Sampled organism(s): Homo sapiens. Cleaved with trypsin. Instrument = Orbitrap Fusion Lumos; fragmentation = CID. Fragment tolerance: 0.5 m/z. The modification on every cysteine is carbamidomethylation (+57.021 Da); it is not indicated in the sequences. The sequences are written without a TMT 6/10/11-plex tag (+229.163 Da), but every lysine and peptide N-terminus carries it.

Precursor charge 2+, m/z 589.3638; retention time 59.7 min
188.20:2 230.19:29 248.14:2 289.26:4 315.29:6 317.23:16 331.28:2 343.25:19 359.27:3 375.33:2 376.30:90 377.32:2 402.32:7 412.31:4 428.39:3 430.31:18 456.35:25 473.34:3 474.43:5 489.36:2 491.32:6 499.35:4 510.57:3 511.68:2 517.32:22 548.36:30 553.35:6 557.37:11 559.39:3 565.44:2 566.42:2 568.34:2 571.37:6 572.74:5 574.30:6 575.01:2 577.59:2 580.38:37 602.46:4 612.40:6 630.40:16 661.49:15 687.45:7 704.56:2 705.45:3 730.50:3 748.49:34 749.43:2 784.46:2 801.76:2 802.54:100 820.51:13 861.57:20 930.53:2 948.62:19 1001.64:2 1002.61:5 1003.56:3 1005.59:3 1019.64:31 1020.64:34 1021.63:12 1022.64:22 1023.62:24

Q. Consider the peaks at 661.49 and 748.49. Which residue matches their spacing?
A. The residue matching the gap of 87.00 is serine (S), residue mass 87.03.

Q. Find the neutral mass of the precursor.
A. The calculation (m/z − 1.00728) × 2 returns 1176.713 Da.

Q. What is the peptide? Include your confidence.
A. SLSLGDK
Confidence in the match: very high, 99%

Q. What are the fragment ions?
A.
376.30 → y1
491.32 → y2
548.36 → y3
661.49 → y4
748.49 → y5
861.57 → y6
317.23 → b1
430.31 → b2
517.32 → b3
630.40 → b4
687.45 → b5
802.54 → b6
359.27 → y1-NH3
473.34 → y2-H2O
730.50 → y5-H2O
412.31 → b2-H2O
499.35 → b3-H2O
612.40 → b4-H2O
784.46 → b6-H2O
289.26 → a1
402.32 → a2
489.36 → a3
602.46 → a4
580.38 → precursor-H2O++
377.32 → y1 iso1
749.43 → y5 iso1

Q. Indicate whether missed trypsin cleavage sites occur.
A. Zero missed sites.

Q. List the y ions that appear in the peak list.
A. y1, y2, y3, y4, y5 and y6.

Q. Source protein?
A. Synergin gamma (SYNRG, Q9UMZ2), residues 1073 to 1079.